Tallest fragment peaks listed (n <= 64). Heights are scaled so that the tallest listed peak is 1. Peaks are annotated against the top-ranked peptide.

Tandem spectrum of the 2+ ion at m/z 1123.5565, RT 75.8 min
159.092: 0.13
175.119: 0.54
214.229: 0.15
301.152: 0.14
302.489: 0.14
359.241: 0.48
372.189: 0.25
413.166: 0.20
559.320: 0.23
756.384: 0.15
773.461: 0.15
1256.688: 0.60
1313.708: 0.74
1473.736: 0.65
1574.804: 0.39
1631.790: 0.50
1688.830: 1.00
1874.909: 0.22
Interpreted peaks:
y1 +R	175.119
y3 +AI	359.241
y5 +AE	559.320
y12	1256.688
y13 +G	1313.708
y14 +C(cam)	1473.736
y17 +GGT	1688.830
y18 +W	1874.909
b3 +VSN	301.152
b4 +A	372.189
immonium W	159.092
Suggested sequence: VSNAWGGTC(cam)GPGETVTIAEAIR
Conf.: 0.60
Runners-up: VSNAWGSAC(cam)GPGETVTIAEAIR (confidence 0.30)
More than one sequence is compatible with the scan.

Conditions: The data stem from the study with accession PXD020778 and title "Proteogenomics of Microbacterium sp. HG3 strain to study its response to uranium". The sample material stems from Microbacterium sp. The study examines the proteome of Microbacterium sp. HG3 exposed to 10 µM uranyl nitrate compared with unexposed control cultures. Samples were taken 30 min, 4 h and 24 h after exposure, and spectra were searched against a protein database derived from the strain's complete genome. Sample conditions: strain: HG3. The peptides come from proteins digested with trypsin. Instrument for these spectra: Q Exactive HF.